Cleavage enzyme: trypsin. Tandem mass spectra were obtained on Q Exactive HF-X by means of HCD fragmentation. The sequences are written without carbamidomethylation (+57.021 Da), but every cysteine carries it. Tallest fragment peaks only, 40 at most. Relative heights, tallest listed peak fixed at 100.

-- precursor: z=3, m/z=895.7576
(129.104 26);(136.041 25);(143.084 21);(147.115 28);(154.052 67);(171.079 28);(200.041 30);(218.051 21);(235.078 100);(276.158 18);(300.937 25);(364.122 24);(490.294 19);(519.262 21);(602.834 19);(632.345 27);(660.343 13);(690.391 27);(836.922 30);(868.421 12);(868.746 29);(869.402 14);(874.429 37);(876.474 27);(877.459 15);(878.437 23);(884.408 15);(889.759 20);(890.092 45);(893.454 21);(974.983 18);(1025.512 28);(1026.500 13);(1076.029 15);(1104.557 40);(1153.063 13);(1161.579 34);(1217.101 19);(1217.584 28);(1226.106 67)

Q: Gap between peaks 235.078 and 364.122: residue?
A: Gap of 129.044 observed, consistent with residue mass 129.043 for glutamate (E).

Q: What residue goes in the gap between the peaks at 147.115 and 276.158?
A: Gap of 129.043 observed, consistent with residue mass 129.043 for glutamate (E).

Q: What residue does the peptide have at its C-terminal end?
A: Lysine, K.

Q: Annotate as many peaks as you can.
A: 147.115 (y(1) +K), 276.158 (y(2) +E), 490.294 (y(4) +TL), 690.391 (y(6) +TV), 876.474 (y(8) +AD), 602.834 (y(11)^2 +AEK), 660.343 (y(12)^2 +D), 836.922 (y(15)^2 +HTD), 893.454 (y(16)^2 +L), 974.983 (y(17)^2 +Y), 1025.512 (y(18)^2 +T), 1076.029 (y(19)^2 +T), 1104.557 (y(20)^2 +G), 1161.579 (y(21)^2 +N), 1226.106 (y(22)^2 +E), 235.078 (b(2) +SM(+15.99)), 364.122 (b(3) +E), 129.104 (y(1)-H2O), 1153.063 (y(21)-NH3^2), 1217.101 (y(22)-H2O^2), 1217.584 (y(22)-NH3^2), 171.079 (b(2)-CH4SO), 889.759 (precursor-H2O^3), 890.092 (precursor-NH3^3)

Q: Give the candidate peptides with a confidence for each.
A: SM(+15.99)ENGTTYLHTDDAEKADTVTLEK
Estimated confidence: 99%

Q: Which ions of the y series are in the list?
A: y1, y2, y4, y6, y8, y11, y12, y15, y16, y17, y18, y19, y20, y21 and y22.

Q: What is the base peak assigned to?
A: mz=235.078; ion=b(2); description=the first 2 residues (SM), charge 1+